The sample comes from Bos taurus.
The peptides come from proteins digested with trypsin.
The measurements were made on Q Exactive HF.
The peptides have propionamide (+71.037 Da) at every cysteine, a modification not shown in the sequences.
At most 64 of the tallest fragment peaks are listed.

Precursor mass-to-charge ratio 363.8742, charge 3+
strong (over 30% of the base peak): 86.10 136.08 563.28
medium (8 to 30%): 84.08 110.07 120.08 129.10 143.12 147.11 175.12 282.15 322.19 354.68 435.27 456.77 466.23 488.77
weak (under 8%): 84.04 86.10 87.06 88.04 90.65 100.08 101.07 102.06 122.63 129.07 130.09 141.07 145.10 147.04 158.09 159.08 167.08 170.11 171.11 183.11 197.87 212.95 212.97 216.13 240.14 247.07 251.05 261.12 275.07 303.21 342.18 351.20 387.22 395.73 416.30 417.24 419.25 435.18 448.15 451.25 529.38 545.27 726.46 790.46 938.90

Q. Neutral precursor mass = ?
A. With 1.00728 as the proton mass, (m/z − 1.00728) × 3 = 1088.601 Da.

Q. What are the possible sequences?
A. LGENM[Oxidation]ILKR
Confidence: very high, 99%
Could also be: -

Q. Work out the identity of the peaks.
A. Imm-E-H2O at 84.04 | Imm-K-NH3 at 84.08 | Imm-L/I at 86.10 | Imm-N at 87.06 | Imm-E at 102.06 | a2 at 143.12 | y1-NH3 at 158.09 | b2 at 171.11 | y1 at 175.12 | b3-H2O at 282.15 | y2 at 303.21 | y6-NH3^2 at 387.22 | y6^2 at 395.73 | y3 at 416.30 | int GENM[Oxidation] at 448.15 | y7-H2O^2 at 451.25 | y8-CH4SO^2 at 456.77 | y8^2 at 488.77 | y4 at 529.38 | y6-CH4SO at 726.46 | y6 at 790.46

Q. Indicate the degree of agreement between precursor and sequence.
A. Taking 363.8743 as the calculated m/z, the error equals -0.4 ppm.

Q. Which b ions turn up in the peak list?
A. b2.

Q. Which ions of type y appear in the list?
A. y1, y2, y3, y4, y6 and y8.